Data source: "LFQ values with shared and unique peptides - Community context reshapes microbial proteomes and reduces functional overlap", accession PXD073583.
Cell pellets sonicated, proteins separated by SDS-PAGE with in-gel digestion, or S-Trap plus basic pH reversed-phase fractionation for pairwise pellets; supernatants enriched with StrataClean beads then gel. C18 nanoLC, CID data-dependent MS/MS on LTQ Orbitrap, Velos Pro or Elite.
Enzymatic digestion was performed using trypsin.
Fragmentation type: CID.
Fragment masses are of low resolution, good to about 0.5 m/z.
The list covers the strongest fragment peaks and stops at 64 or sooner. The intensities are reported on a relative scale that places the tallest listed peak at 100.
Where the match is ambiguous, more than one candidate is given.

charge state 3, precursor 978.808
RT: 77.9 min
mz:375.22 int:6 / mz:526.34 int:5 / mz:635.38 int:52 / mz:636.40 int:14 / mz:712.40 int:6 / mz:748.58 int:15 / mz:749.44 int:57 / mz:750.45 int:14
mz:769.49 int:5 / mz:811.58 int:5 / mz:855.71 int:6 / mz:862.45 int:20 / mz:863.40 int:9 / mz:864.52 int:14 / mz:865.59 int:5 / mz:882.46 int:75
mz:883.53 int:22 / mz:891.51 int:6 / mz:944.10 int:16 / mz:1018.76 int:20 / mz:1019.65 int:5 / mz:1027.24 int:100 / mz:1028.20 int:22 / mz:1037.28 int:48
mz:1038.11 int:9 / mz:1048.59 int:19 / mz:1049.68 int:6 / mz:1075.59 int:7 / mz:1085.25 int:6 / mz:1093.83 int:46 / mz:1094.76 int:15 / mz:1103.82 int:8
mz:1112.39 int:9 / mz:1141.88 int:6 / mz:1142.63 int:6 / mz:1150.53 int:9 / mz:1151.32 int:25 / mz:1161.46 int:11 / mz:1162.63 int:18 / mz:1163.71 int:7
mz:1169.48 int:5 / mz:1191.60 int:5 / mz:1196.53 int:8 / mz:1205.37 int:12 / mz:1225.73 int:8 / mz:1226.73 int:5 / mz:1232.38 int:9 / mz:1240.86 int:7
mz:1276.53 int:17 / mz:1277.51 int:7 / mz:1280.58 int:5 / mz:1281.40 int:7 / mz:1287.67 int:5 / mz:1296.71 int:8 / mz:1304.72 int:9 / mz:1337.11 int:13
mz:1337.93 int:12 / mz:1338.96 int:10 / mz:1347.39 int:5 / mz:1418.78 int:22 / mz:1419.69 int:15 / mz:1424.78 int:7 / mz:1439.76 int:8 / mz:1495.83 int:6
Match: LQAAAAADGLPDMAQAYNNWLNPYIDK
Match confidence: 99%
Modifications: none; Bond coverage: 18 of 26; Source protein: Multiple sugar transport system substrate-binding protein (SAMN02745229_01938, A0A1M5Z3V3); Species: Butyrivibrio fibrisolvens; Neutral mass: 2933.402 Da
Ion assignments:
mz:375.22 int:6 [y3] / mz:526.34 int:5 [b6] / mz:635.38 int:52 [y5] / mz:636.40 int:14 [y5 isotope] / mz:712.40 int:6 [b8] / mz:748.58 int:15 [b16^2] / mz:749.44 int:57 [y6] / mz:750.45 int:14 [y6 isotope]
mz:769.49 int:5 [b9] / mz:811.58 int:5 [unassigned] / mz:855.71 int:6 [y14^2] / mz:862.45 int:20 [y7] / mz:863.40 int:9 [y7 isotope] / mz:864.52 int:14 [b10-H2O] / mz:865.59 int:5 [b10-H2O isotope] / mz:882.46 int:75 [b10]
mz:883.53 int:22 [b10 isotope] / mz:891.51 int:6 [unassigned] / mz:944.10 int:16 [b19^2] / mz:1018.76 int:20 [unassigned] / mz:1019.65 int:5 [unassigned] / mz:1027.24 int:100 [y17^2] / mz:1028.20 int:22 [unassigned] / mz:1037.28 int:48 [b20^2]
mz:1038.11 int:9 [unassigned] / mz:1048.59 int:19 [y8] / mz:1049.68 int:6 [y8 isotope] / mz:1075.59 int:7 [unassigned] / mz:1085.25 int:6 [unassigned] / mz:1093.83 int:46 [b21^2] / mz:1094.76 int:15 [unassigned] / mz:1103.82 int:8 [unassigned]
mz:1112.39 int:9 [y19^2] / mz:1141.88 int:6 [unassigned] / mz:1142.63 int:6 [unassigned] / mz:1150.53 int:9 [b22^2] / mz:1151.32 int:25 [unassigned] / mz:1161.46 int:11 [unassigned] / mz:1162.63 int:18 [y9] / mz:1163.71 int:7 [y9 isotope]
mz:1169.48 int:5 [y20^2] / mz:1191.60 int:5 [unassigned] / mz:1196.53 int:8 [unassigned] / mz:1205.37 int:12 [y21^2] / mz:1225.73 int:8 [b13] / mz:1226.73 int:5 [b13 isotope] / mz:1232.38 int:9 [unassigned] / mz:1240.86 int:7 [y22^2]
mz:1276.53 int:17 [y10 or y23^2] / mz:1277.51 int:7 [unassigned] / mz:1280.58 int:5 [b24^2] / mz:1281.40 int:7 [unassigned] / mz:1287.67 int:5 [unassigned] / mz:1296.71 int:8 [b14] / mz:1304.72 int:9 [unassigned] / mz:1337.11 int:13 [b25^2]
mz:1337.93 int:12 [unassigned] / mz:1338.96 int:10 [unassigned] / mz:1347.39 int:5 [y25^2] / mz:1418.78 int:22 [unassigned] / mz:1419.69 int:15 [unassigned] / mz:1424.78 int:7 [b15] / mz:1439.76 int:8 [y11] / mz:1495.83 int:6 [b16]